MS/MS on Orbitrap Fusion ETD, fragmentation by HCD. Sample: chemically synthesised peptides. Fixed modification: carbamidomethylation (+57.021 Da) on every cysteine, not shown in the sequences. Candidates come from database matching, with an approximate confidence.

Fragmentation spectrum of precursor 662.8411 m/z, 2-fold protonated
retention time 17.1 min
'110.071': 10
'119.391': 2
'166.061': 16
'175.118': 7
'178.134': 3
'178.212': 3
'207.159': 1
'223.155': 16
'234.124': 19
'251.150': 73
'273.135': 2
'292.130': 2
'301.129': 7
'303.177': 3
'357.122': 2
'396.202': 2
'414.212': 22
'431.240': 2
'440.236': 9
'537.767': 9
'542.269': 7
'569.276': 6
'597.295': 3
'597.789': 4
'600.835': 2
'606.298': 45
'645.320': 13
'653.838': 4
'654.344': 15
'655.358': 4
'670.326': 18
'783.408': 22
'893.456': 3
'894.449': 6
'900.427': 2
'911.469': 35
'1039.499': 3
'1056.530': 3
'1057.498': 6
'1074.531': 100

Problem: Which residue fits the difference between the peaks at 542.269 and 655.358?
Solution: Between the peaks lies a gap of 113.089, matching leucine or isoleucine (L/I), for which the residue mass is 113.084.

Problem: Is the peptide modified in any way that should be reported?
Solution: No, there is none to report.

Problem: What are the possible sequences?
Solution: LHYQLTEHQR, probability 0.99

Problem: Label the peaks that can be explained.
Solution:
175.12	y1
303.18	y2
440.24	y3
569.28	y4
670.33	y5
783.41	y6
911.47	y7
1074.53	y8
537.77	y8++
606.30	y9++
251.15	b2
414.21	b3
542.27	b4
655.36	b5
893.46	y7-H2O
894.45	y7-NH3
1056.53	y8-H2O
1057.50	y8-NH3
597.30	y9-H2O++
597.79	y9-NH3++
396.20	b3-H2O
223.16	a2
653.84	precursor-H2O++
273.14	int HY-CO
292.13	int YQ
301.13	int HY
110.07	Imm-H

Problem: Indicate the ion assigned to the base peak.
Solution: Assignment for m/z 1074.531: y8, i.e. the last 8 residues (YQLTEHQR), charge 1+.

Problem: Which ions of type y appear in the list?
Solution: y1, y2, y3, y4, y5, y6, y7, y8 and y9.

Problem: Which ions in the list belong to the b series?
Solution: b2, b3, b4 and b5.